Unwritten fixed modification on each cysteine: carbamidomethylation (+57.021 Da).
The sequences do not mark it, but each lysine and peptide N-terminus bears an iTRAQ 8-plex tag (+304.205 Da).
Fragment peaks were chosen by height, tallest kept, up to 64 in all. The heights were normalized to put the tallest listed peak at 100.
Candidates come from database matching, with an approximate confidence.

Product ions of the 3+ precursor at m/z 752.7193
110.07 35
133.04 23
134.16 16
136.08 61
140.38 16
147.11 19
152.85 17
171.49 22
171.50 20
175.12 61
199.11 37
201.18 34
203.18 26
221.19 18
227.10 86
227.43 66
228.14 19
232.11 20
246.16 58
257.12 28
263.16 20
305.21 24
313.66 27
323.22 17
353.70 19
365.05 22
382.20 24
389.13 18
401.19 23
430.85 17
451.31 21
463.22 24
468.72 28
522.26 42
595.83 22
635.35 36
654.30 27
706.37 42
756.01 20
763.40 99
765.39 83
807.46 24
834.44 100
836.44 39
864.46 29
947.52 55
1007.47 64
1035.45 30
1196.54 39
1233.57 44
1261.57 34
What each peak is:
133.04 C(cam) immonium
136.08 Y immonium
175.12 y1
228.14 internal VGA
246.16 y2
522.26 b2
635.35 b3
763.40 b5
765.39 y7
834.44 b6
864.46 y8
947.52 b7
1007.47 y9-NH3
1196.54 y11
Assignment: GCLAGALLGDCVGAVYEAR
P(correct): 0.99
Competing matches: -
Calculated mass: 2255.1345 Da
Error: +0.7 ppm
Share of listed intensity explained: 43%
Protein: ADP-ribosylhydrolase ARH3 (ADPRS, A0A452E8X2)
Protein positions: 29-47
Taxon: Capra hircus
Measured neutral mass: 2255.136 Da

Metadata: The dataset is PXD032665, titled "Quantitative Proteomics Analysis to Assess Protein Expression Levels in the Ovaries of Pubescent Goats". The origin of the sample is Capra hircus. Experimental condition: strain: Anhui white goat; material: ovary; itraq mix: prepubertal and pubertal ovaries. Proteins were cut into peptides with trypsin. Mass spectrometer: Q Exactive HF.